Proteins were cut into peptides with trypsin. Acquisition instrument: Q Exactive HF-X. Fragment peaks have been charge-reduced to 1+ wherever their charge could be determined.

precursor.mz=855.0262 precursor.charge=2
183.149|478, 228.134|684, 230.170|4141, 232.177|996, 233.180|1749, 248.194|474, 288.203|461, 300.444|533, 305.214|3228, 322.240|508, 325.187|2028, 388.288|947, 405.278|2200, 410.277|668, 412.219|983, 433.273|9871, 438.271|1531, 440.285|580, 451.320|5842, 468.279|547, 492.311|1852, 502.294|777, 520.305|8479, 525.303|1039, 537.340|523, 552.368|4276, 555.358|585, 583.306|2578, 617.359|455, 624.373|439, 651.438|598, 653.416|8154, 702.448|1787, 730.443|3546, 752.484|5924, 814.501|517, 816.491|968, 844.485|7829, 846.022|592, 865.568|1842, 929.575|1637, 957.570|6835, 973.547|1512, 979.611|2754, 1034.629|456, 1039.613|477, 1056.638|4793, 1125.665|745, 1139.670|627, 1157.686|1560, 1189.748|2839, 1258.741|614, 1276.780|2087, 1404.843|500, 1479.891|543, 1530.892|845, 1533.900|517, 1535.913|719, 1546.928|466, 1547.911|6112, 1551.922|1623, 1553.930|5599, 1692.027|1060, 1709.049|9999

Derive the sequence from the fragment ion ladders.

The precursor, m/z 855.0262 with charge state 2+, has neutral mass 1708.038 Da.

The y-ion series, read from the C-terminus, with a start of 19.018 (water plus a proton):
y1 451.320: +432.302 = K(+304.21)
y2 552.368: +101.048 = T
y3 653.416: +101.048 = T
y4 752.484: +99.068 = V
y5 865.568: +113.084 = L/I
y6 979.611: +114.043 = N
y8 1189.748: +210.137 = a gap that may be L/I + P (this step gives no order)
y9 1276.780: +87.032 = S
From the end of the y ladder to the whole peptide (MH+): 432.27 = Q with the terminal +304.21

b series, read from the N-terminus, beginning at a proton (1.007):
b1 433.273: +432.266 = Q with the terminal +304.21
b2 520.305: +87.032 = S
b3 617.359: +97.054 = P
b4 730.443: +113.084 = L/I
b5 844.485: +114.042 = N
b6 957.570: +113.085 = L/I
b7 1056.638: +99.068 = V
b8 1157.686: +101.048 = T
b9 1258.741: +101.055 = T
Beyond the last b ion, up to the whole peptide (MH+, less water): 432.29 = K(+304.21)

Assigned peptide [TMTpro]-QSPINIVTTK[TMTpro], theoretical mass 1708.038 Da. Telling L from I takes more than these masses.

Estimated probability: 0.99
Annotated peaks: 228.134 -> internal-IN, 305.214 -> cleaved tag, 325.187 -> internal-PIN, 405.278 -> a1, 412.219 -> internal-SPIN, 433.273 -> b1, 438.271 -> internal-PINI, 440.285 -> internal-INIV, 451.320 -> y1, 492.311 -> a2, 502.294 -> b2-H2O, 520.305 -> b2, 537.340 -> internal-PINIV, 552.368 -> y2, 617.359 -> b3, 653.416 -> y3, 702.448 -> a4, 730.443 -> b4, 752.484 -> y4, 816.491 -> a5, 844.485 -> b5, 846.022 -> parent-H2O(2+), 865.568 -> y5, 929.575 -> a6, 957.570 -> b6, 979.611 -> y6, 1039.613 -> b7-NH3, 1056.638 -> b7, 1139.670 -> b8-H2O, 1157.686 -> b8, 1189.748 -> y8, 1258.741 -> b9, 1276.780 -> y9, 1709.049 -> parent